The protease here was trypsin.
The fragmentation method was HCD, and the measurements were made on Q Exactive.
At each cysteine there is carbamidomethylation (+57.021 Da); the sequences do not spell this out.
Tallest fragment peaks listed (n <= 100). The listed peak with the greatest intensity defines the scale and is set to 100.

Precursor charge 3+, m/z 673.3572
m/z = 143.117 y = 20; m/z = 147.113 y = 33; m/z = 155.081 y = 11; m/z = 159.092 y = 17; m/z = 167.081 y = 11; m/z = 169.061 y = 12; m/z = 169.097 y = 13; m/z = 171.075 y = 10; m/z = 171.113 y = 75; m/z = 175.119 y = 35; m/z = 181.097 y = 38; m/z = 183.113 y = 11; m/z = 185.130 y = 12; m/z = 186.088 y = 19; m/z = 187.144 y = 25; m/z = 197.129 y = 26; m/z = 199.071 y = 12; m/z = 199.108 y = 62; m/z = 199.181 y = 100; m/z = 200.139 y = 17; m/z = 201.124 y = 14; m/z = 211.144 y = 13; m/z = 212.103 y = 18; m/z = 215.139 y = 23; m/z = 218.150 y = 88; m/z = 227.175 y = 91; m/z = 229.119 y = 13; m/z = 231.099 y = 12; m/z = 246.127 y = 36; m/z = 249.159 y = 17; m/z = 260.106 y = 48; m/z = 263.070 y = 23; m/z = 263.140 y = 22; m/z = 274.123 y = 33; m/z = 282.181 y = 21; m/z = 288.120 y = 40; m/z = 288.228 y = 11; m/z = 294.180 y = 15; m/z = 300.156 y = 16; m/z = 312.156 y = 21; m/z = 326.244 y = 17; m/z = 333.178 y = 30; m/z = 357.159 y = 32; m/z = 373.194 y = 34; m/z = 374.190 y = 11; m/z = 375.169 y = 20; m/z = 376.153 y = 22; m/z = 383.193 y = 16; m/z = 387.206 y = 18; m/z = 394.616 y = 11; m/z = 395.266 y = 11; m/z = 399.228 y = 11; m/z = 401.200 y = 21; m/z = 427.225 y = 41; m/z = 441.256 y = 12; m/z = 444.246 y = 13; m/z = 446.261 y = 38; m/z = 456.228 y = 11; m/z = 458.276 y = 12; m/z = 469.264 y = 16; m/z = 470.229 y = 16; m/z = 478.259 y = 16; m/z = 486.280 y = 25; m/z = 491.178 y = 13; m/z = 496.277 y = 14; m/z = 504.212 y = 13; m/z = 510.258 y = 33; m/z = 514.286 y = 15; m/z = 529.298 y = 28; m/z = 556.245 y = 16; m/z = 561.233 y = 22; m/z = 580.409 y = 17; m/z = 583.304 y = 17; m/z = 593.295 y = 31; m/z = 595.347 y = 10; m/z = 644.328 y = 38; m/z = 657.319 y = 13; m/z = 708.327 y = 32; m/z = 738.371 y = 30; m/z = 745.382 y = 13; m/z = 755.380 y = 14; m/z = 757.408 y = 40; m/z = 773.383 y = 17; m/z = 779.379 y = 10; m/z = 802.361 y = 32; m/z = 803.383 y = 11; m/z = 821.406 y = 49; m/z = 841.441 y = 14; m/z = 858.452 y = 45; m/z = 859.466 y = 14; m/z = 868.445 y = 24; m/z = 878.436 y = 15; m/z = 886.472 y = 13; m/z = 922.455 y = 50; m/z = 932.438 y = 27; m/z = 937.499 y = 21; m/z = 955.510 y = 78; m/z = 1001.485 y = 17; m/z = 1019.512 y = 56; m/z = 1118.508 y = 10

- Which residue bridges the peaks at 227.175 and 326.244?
  Taking the difference yields 99.069, in agreement with valine (V), residue mass 99.068.

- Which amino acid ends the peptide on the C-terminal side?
  Residue: lysine (K).

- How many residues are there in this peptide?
  Peptide length = 18 residues.

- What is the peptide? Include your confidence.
  LIVCITEGIPTLDM[Oxidation]LDAK (prob. 99%)

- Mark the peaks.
  m/z 147.113: y_1
m/z 199.181: a_2
m/z 200.139: y_2-H2O
m/z 201.124: y_2-NH3
m/z 218.150: y_2
m/z 227.175: b_2
m/z 288.120: int(TEG)
m/z 300.156: int(EGI)
m/z 326.244: b_3
m/z 333.178: y_3
m/z 357.159: int(CIT-H2O)
m/z 375.169: int(CIT)
m/z 376.153: int(LDM[Oxidation])
m/z 401.200: int(ITEG)
m/z 446.261: y_4
m/z 478.259: y_9-CH4SO 2+
m/z 491.178: int(DM[Oxidation]LD)
m/z 504.212: int(CITE)
m/z 510.258: y_9 2+
m/z 529.298: y_5-CH4SO
m/z 593.295: y_5
m/z 644.328: y_6-CH4SO
m/z 708.327: y_6
m/z 757.408: y_7-CH4SO
m/z 821.406: y_7
m/z 858.452: y_8-CH4SO
m/z 886.472: b_8
m/z 922.455: y_8
m/z 955.510: y_9-CH4SO
m/z 1019.512: y_9

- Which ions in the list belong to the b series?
  b2, b3 and b8.

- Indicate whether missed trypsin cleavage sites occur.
  The peptide contains none.

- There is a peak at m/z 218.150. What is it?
  You are looking at y_2 at m/z 218.150, which corresponds to the last 2 residues (AK), charge 1+.